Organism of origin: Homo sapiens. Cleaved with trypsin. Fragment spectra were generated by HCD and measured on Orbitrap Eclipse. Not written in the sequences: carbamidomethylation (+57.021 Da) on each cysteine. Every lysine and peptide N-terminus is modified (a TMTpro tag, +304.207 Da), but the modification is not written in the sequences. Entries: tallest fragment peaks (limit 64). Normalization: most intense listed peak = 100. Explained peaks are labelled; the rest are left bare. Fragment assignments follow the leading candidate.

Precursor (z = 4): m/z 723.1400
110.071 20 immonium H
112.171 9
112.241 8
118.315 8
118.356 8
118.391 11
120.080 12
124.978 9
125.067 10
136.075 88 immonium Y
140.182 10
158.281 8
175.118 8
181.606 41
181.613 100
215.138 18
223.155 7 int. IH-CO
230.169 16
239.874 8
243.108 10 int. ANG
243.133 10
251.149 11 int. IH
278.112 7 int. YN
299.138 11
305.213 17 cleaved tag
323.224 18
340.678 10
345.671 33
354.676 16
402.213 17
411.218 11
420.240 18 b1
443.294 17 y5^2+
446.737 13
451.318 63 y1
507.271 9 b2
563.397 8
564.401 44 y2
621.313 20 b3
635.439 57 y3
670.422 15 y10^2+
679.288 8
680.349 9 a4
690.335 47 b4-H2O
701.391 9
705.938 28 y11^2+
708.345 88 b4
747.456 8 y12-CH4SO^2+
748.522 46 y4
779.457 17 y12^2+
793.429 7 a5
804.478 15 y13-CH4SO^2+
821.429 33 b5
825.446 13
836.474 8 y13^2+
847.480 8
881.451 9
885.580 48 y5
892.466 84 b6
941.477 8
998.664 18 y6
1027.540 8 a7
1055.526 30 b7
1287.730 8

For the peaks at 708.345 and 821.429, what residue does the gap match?
That is a gap of 113.084, so it matches leucine or isoleucine (L/I) (residue mass 113.084).

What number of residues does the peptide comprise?
It has 21 residues.

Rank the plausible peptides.
DSNSLAYYNM(ox)ANGAVIHLALK
Probability correct: 0.99

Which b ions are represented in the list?
b1, b2, b3, b4, b5, b6 and b7.

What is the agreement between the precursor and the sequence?
The calculated m/z equals 723.1411; accordingly, the error equals -1.5 ppm.

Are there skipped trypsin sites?
Missed sites: 0.

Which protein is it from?
Splicing factor 3A subunit 1 (SF3A1, Q15459), residues 766 to 786.